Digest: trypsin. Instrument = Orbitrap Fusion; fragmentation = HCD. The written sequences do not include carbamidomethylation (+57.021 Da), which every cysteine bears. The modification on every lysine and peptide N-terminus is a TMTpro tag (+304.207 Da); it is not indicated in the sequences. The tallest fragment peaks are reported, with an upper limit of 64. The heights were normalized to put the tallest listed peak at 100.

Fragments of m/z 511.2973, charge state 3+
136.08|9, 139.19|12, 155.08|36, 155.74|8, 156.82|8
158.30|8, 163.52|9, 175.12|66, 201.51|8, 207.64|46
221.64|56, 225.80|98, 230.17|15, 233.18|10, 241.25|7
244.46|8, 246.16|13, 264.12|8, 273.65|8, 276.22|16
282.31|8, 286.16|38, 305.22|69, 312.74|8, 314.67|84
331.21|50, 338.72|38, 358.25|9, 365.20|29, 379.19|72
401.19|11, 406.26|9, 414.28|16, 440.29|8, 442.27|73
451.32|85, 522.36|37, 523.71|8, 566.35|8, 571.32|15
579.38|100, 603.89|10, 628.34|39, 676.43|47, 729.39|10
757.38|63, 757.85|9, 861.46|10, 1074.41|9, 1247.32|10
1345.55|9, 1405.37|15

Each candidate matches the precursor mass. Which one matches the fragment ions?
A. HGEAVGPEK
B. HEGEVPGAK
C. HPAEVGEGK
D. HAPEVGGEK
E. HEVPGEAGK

B.

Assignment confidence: 0.99
Fragment assignments: 155.08 internal-PG; 221.64 b1++; 286.16 b2++; 305.22 tag ion; 314.67 b3++; 338.72 y4++; 379.19 b4++; 414.28 a1; 442.27 b1; 451.32 y1; 522.36 y2; 571.32 b2; 579.38 y3; 628.34 b3; 676.43 y4; 729.39 a4; 757.38 b4